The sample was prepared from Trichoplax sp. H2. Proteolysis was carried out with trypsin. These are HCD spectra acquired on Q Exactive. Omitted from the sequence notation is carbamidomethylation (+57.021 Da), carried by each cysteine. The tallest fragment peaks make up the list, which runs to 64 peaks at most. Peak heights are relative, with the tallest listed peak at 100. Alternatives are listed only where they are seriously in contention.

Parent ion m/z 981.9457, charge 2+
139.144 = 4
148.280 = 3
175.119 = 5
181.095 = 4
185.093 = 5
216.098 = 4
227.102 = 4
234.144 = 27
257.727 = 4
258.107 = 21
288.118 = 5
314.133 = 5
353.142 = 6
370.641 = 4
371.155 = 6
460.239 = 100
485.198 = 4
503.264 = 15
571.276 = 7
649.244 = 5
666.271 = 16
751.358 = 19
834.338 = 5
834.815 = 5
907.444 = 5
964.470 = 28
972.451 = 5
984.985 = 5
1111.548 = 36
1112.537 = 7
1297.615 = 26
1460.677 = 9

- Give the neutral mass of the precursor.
  In daltons, 1961.877, from (m/z − 1.00728) × 2.

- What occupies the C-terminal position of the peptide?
  Lysine, K.

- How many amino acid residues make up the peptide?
  Its length is 17 residues.

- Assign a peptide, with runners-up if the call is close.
  #1 DATTNYWFGGVYQPESK	high, 99%

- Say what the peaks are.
  int(TN): 216.098
int(PE): 227.102
y2: 234.144
b3: 288.118
int(PES): 314.133
b4-H2O: 371.155
y4: 460.239
b5-H2O: 485.198
y5-NH3: 571.276
b6-NH3: 649.244
b6: 666.271
y6: 751.358
b7-H2O: 834.338
y8: 907.444
y9: 964.470
y10: 1111.548
y11: 1297.615
y12: 1460.677

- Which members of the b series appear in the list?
  b3 and b6.

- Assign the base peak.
  The ion y4 accounts for m/z 460.239: the last 4 residues (PESK), charge 1+.

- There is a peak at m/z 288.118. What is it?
  At m/z 288.118: b3, corresponding to the first 3 residues (DAT), charge 1+.